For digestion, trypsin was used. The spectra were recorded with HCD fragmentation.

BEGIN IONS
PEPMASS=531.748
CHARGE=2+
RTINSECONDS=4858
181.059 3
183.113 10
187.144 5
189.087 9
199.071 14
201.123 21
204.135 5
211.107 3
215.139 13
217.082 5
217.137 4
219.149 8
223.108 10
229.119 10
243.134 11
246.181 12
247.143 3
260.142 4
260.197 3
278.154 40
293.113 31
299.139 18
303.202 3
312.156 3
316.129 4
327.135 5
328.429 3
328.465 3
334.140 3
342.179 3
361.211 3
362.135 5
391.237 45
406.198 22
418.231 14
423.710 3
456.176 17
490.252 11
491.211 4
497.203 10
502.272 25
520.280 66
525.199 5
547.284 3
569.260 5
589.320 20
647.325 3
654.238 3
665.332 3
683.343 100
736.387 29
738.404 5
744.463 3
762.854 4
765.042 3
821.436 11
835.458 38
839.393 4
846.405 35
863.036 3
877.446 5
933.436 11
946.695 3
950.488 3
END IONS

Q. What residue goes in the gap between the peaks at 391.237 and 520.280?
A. A gap of 129.043 fits glutamine (Q) with deamidation, residue mass 129.043.

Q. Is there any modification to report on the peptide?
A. Yes. Modification(s): deamidation on Q5.

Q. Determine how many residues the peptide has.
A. The peptide has 8 residues.

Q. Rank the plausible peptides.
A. ESYYQ[Deamidated]LMK
Confidence: 0.99
Not ruled out: none close

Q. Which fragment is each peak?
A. y2 +MK 278.154 | y3 +L 391.237 | y4 +Q[Deamidated] 520.280 | y5 +Y 683.343 | y5++ 342.179 | y6 +Y 846.405 | y6++ 423.710 | y7 +S 933.436 | b2 +ES 217.082 | y2-H2O 260.142 | y4-H2O 502.272 | b2-H2O 199.071 | b3-H2O 362.135 | b4-H2O 525.199 | b5-H2O 654.238 | a2 189.087 | int(Q[Deamidated]L-CO) 215.139 | int(Q[Deamidated]L) 243.134 | int(YQ[Deamidated]) 293.113 | int(YY-CO) 299.139 | int(YY) 327.135 | int(YQ[Deamidated]L) 406.198 | int(YYQ[Deamidated]) 456.176 | int(YYQ[Deamidated]L) 569.260

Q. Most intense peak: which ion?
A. The m/z 683.343 peak is y5, meaning the last 5 residues (YQLMK), charge 1+.

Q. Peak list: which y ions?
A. y2, y3, y4, y5, y6 and y7.

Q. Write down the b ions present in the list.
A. b2.